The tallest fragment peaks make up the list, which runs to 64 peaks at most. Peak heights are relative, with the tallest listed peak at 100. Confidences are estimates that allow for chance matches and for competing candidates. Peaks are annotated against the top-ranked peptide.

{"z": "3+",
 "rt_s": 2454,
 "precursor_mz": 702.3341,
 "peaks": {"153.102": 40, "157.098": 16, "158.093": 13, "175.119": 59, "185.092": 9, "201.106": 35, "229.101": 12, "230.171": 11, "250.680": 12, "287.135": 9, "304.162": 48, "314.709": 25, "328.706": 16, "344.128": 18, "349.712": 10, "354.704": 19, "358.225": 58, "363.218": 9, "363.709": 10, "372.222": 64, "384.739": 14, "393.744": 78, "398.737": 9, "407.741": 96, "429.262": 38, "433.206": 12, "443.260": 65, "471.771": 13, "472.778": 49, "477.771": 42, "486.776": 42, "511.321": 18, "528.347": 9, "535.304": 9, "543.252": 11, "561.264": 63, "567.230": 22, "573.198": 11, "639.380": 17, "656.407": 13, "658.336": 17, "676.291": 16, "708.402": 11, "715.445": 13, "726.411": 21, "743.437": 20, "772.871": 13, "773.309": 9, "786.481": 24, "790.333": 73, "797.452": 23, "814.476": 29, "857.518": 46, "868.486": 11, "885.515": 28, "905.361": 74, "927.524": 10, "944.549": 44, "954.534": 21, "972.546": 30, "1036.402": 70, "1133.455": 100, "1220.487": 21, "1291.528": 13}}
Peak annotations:
175.119,y1+
304.162,y2+
433.206,y3+
561.264,y4+
676.291,y5+
790.333,y6+
905.361,y7+
1036.402,y8+
1133.455,y9+
567.230,y9++
1220.487,y10+
1291.528,y11+
528.347,b3+
656.407,b4+
328.706,b4++
743.437,b5+
372.222,b5++
814.476,b6+
407.741,b6++
885.515,b7+
443.260,b7++
972.546,b8+
486.776,b8++
535.304,b9++
658.336,b11++
772.871,b13++
158.093,y1-NH3+
287.135,y2-NH3+
543.252,y4-H2O+
773.309,y6-NH3+
511.321,b3-NH3+
639.380,b4-NH3+
726.411,b5-NH3+
363.218,b5-H2O++
363.709,b5-NH3++
797.452,b6-NH3+
398.737,b6-H2O++
868.486,b7-NH3+
954.534,b8-H2O+
477.771,b8-H2O++
715.445,a5+
786.481,a6+
857.518,a7+
944.549,a8+
157.098,int(SP-CO)
185.092,int(SP)
201.106,int(PM-CO)
229.101,int(PM)
344.128,int(PMD)
573.198,int(PMDND)
230.171,cleaved tag
Peptide candidates:
#1 (+229.16)-RAAQSAASPMDNDQEER: very high
Chemical formula: C80[13C]4H138N27[15N]O33S
Backbone bonds with an ion: 14 of 16
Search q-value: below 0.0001
Protein: Caseinolytic protease chaperone subunit, isoform C (ClpX, A0A0B4LID7)
Organism: Drosophila melanogaster

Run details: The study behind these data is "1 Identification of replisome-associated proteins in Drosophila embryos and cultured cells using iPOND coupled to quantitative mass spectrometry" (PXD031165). The sample was obtained from Drosophila melanogaster. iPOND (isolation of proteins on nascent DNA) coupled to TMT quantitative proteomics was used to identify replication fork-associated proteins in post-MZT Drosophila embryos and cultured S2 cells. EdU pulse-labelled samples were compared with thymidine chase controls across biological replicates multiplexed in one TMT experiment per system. Sample conditions: extract: iPOND streptavidin pull-down of EdU-labelled nascent chromatin; multiplexed conditions: EdU pulse and thymidine chase replicates. The digestion used trypsin. Which fragmentation method? HCD.